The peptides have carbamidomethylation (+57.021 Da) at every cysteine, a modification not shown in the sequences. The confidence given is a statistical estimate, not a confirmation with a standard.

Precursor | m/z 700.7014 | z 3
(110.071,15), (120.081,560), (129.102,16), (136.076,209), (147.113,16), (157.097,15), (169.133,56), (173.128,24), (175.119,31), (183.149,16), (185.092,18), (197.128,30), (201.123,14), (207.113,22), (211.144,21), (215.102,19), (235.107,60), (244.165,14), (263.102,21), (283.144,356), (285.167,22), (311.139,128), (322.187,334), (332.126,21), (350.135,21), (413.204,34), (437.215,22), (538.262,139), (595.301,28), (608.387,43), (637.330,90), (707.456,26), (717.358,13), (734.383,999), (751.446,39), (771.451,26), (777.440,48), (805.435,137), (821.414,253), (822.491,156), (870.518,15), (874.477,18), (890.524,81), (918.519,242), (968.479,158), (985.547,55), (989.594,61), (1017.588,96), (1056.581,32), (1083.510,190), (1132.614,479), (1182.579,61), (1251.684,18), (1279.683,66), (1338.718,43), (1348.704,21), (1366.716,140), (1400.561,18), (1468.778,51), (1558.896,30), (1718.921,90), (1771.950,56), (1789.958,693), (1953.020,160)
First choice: FYAGRPIIVDFSPVTDFR, 0.99
Modifications: none
Formula: C100H146N24O26
Monoisotopic mass: 2099.0840 Da
Mass error: -0.8 ppm
Explained intensity: 92%
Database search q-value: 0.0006
Measured neutral mass: 2099.082 Da
Assigned peaks: y1 at 175.119, y2 at 322.187, y3 at 437.215, y4 at 538.262, y5 at 637.330, y6 at 734.383, y7 at 821.414, y8 at 968.479, y9 at 1083.510, y10 at 1182.579, y15 at 1718.921, y16 at 1789.958, y17 at 1953.020, b2 at 311.139, b5 at 595.301, b7 at 805.435, b8 at 918.519, b9 at 1017.588, b10 at 1132.614, b11 at 1279.683, b12 at 1366.716, y6-NH3 at 717.358, y16-H2O at 1771.950, b12-H2O at 1348.704, a2 at 283.144, a7 at 777.440, a8 at 890.524, a9 at 989.594, a11 at 1251.684, a12 at 1338.718, int SP-CO at 157.097, int PV-CO at 169.133, int VT-CO at 173.128, int PI-CO at 183.149, int SP at 185.092, int PV at 197.128, int VT at 201.123, int YA-CO at 207.113, int PI at 211.144, int VD at 215.102, int YA at 235.107, int DF at 263.102, int AGR at 285.167, int DFS-H2O at 332.126, int DFS at 350.135, int PVTD at 413.204, F immonium at 120.081, Y immonium at 136.076

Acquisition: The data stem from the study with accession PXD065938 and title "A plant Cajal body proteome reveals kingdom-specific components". Sample from Nicotiana benthamiana. Sample conditions: material: leaf nuclear fractions and isolated Cajal bodies; extract: fluorescence-activated sorted nuclei and particles, crosslink reversed; method: label-free, Orbitrap Exploris 480, top20 HCD; pooled peak list. The proteins underwent trypsin digestion. Fragment m/z values are singly charged equivalents where a charge could be assigned, and as recorded otherwise.